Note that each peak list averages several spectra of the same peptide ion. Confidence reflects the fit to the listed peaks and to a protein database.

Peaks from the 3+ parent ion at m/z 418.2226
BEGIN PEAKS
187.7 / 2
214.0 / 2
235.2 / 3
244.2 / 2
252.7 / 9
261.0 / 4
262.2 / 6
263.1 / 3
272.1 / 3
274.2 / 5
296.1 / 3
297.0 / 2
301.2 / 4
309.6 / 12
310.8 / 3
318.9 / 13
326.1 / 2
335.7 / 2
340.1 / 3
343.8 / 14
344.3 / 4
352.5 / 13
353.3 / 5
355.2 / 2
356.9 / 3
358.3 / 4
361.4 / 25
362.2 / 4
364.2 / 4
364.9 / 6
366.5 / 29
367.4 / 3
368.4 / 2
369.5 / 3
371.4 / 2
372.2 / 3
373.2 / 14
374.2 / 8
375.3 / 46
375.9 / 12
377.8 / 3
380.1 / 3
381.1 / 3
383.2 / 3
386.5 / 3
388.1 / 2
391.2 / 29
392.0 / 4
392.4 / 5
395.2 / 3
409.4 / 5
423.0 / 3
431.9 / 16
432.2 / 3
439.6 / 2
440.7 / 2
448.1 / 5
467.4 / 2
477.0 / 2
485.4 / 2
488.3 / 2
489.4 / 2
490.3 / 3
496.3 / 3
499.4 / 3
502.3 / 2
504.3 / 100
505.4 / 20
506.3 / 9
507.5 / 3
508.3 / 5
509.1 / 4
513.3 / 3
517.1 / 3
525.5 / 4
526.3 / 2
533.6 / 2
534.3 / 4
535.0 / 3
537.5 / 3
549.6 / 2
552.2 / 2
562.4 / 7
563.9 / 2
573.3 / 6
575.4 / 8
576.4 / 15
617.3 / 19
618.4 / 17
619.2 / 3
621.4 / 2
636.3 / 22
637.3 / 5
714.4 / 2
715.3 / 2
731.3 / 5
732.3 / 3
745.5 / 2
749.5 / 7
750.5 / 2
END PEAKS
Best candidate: EHIQQLIEDK (prob. 0.99)
PTMs: none
Matched intensity: 47%
Bond coverage: 5 of 9
Protein's organism: Schizosaccharomyces pombe
Peak assignments: y4++ 252.7, y2 262.2, y5++ or b5-H2O++ 309.6, b5++ 318.9, y6++ or y3-H2O 373.2, b6++ 375.3, y3 391.2, b7++ 431.9, y4 504.3, y4 M+1 505.4, b4 508.3, y5 617.3, b5 636.3, b5 M+1 637.3, y6 745.5, b6 749.5, b6 M+1 750.5

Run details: Sample species: Schizosaccharomyces pombe. Fragmentation: CID. Fragment masses are of low resolution, good to about 0.5 m/z.